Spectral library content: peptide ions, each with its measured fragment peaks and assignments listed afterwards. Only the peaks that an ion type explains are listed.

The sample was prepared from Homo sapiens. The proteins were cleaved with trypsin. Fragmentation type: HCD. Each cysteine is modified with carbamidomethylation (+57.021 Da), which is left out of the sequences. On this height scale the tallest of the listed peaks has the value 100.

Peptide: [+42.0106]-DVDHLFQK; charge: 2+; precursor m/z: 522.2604
110.071 (40) = immonium H
120.081 (30) = immonium F
129.102 (68) = y1-H2O
130.050 (8) = a1
130.086 (35) = y1-NH3
147.112 (30) = y1
158.044 (5) = b1
187.108 (5) = internal VD-CO
215.102 (11) = internal VD
223.155 (6) = internal HL-CO
225.098 (9) = internal DH-CO
251.150 (19) = internal HL
253.092 (22) = internal DH
257.112 (7) = b2
257.160 (13) = y2-H2O
258.144 (25) = y2-NH3
275.170 (8) = y2
276.133 (14) = internal FQ
336.694 (21) = y5++
352.161 (23) = internal VDH
366.176 (25) = internal DHL
394.209 (9) = y6++
398.217 (5) = internal HLF
422.239 (36) = y3
434.738 (6) = y7-H2O++
443.741 (11) = y7++
465.245 (11) = internal VDHL
481.203 (25) = a4
491.185 (10) = b4-H2O
509.198 (100) = b4
513.243 (11) = internal DHLF
518.299 (4) = y4-NH3
526.279 (6) = internal HLFQ
535.319 (26) = y4
594.289 (11) = a5
604.271 (9) = b5-H2O
622.282 (64) = b5
672.381 (20) = y5
741.357 (9) = a6
769.348 (26) = b6
787.405 (21) = y6
Confidence: 99%